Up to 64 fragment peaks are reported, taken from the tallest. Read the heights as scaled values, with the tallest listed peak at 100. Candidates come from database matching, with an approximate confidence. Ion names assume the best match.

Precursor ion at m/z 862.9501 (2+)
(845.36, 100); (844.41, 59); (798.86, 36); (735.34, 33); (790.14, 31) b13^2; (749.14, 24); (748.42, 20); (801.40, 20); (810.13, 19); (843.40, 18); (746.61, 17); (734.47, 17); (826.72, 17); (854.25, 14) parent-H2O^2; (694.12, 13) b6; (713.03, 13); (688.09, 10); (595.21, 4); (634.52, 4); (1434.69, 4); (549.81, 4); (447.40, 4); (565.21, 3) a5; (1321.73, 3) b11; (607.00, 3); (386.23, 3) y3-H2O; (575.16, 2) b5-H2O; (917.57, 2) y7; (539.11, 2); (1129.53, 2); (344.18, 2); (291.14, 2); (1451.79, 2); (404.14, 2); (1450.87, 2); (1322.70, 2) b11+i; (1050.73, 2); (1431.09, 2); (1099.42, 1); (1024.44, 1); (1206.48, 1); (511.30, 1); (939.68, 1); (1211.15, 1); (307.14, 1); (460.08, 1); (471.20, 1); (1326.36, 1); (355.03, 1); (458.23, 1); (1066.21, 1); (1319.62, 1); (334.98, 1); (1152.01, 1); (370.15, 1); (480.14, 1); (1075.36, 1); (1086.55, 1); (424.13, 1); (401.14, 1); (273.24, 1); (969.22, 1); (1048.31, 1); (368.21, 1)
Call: (+57.02)-LIATHTNLERDEQK (less likely, 25%); alternatively LIATH(+57.02)TNLERDEQK (less likely, 10%)
Precursor neutral mass: 1723.886 Da

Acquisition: Sample: Saccharomyces cerevisiae. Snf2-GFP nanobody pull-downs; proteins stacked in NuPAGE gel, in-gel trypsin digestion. Sample conditions: material: Snf2-GFP affinity purification; extract: GFP nanobody pull-down, in-gel trypsin digest. Proteolysis: trypsin. The mass spectrometer was Orbitrap Fusion. Fragment m/z values are accurate only to about 0.5.